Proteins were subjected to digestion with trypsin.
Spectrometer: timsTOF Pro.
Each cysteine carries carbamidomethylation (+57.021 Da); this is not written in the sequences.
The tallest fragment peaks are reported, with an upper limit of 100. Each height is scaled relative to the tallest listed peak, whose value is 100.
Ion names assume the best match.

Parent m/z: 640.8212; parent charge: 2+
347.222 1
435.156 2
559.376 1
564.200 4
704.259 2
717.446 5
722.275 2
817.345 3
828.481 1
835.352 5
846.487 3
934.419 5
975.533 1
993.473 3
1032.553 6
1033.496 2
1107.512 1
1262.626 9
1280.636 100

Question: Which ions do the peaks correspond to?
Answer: 347.222 (y3 +VTK), 559.376 (y5 +IV), 717.446 (y7 +GT), 846.487 (y8 +E), 975.533 (y9 +E), 1032.553 (y10 +G), 435.156 (b4), 564.200 (b5 +E), 722.275 (b7 +GT), 835.352 (b8 +I), 934.419 (b9 +V), 1033.496 (b10 +V), 828.481 (y8-H2O), 704.259 (b7-H2O), 817.345 (b8-H2O), 1280.636 (precursor)

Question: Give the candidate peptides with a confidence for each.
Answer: [Gln->pyro-Glu]-QHGEEGTIVVTK
Estimated probability: 99%